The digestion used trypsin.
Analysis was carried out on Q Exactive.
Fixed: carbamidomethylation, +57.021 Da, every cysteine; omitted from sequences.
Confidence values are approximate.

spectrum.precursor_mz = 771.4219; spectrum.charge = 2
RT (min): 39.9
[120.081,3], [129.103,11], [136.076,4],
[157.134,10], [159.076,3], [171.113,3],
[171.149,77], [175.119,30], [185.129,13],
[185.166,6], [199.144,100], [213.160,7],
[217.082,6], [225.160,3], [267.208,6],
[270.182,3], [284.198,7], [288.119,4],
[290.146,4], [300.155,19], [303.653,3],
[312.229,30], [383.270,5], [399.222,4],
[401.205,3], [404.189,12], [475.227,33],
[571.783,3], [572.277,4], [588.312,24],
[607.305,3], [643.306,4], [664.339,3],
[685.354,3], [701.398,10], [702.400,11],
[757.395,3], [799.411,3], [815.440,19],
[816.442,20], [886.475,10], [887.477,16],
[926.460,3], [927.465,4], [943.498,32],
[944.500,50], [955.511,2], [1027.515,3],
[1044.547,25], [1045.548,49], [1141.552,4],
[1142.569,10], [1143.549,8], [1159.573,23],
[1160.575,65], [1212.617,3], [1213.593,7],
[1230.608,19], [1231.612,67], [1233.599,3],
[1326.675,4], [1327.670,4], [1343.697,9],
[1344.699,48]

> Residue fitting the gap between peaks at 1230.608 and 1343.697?
The match is leucine or isoleucine (L/I): gap 113.089, residue mass 113.084.

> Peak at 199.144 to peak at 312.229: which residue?
Difference 113.085, in line with leucine or isoleucine (L/I) (residue mass 113.084).

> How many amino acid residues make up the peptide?
Residue count: 15.

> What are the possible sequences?
VVLADTGANLLANDR, near certain

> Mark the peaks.
175.12 -> y1; 290.15 -> y2; 404.19 -> y3; 475.23 -> y4; 588.31 -> y5; 701.40 -> y6; 815.44 -> y7; 886.48 -> y8; 943.50 -> y9; 1044.55 -> y10; 1159.57 -> y11; 1230.61 -> y12; 1343.70 -> y13; 199.14 -> b2; 312.23 -> b3; 383.27 -> b4; 399.22 -> y7-18^2; 1027.52 -> y10-17; 1141.55 -> y11-18; 1213.59 -> y12-17; 1326.68 -> y13-17; 171.15 -> a2; 157.13 -> int(LA-28); 159.08 -> int(TG); 185.13 -> int(LA); 185.17 -> int(VL-28); 213.16 -> int(VL); 217.08 -> int(DT); 284.20 -> int(VLA); 288.12 -> int(ADT); 300.16 -> int(LAD); 401.21 -> int(LADT); 816.44 -> y7 M+1; 1327.67 -> y13-17 M+1

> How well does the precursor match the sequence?
theoretical_mz=771.4177; error=+5.4 ppm.

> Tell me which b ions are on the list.
b2, b3 and b4.